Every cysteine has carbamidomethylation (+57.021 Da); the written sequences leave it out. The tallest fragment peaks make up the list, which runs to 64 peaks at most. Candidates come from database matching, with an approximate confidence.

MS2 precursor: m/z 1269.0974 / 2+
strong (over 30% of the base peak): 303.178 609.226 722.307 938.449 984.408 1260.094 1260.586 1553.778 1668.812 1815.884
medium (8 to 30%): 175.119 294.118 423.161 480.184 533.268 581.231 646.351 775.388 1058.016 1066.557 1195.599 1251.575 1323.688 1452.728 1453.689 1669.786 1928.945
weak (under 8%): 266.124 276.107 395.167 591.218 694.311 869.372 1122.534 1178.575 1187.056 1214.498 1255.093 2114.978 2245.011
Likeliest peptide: [Formyl]-HQEGEIFDTEKEKYEITEQR
Confidence: strong
Other candidates: none found
Elemental formula: C109H165N29O41; Mass error: +3.3 ppm; Backbone bonds with an ion: 17 of 19; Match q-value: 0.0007; Protein: Large ribosomal subunit protein eL6 (Rpl6, P47911); Organism: Mus musculus; Observed mass: 2536.180 Da; Residues whose order the peaks leave open: H1-Q2, T17-E18
Fragment ions:
y1 175.119
a2 266.124
b2-18 276.107
b2 294.118
y2 303.178
a3 395.167
b3 423.161
b4 480.184
y4 533.268
a5 581.231
b5-18 591.218
b5 609.226
y5 646.351
a6 694.311
b6 722.307
y6 775.388
b7 869.372
y7 938.449
b8 984.408
y17^2 1058.016
y8 1066.557
y18^2 1122.534
y9-17 1178.575
y9 1195.599
b10 1214.498
p-18^2 1260.094
p-17^2 1260.586
y10 1323.688
y11 1452.728
y12 1553.778
y13 1668.812
y14 1815.884
y15 1928.945

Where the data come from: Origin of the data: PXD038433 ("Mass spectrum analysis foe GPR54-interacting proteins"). The sample material stems from Mus musculus. The study asks how the GPCR Gpr54, activated by kisspeptin-10 (Kp-10), controls Src kinase activity in osteoclasts. Gpr54 was immunoprecipitated from RAW264.7 macrophage lysates with or without 20 minutes of Kp-10 treatment, and co-precipitated proteins, especially phosphatases, were identified by label-free mass spectrometry. Experimental condition: strain: RAW264.7; material: macrophage cell line whole-cell lysate; time: 20 minutes; extract: anti-Gpr54 immunoprecipitation, on-bead tryptic digest. The proteins underwent trypsin digestion. Acquisition details: instrument Q Exactive, fragmentation HCD.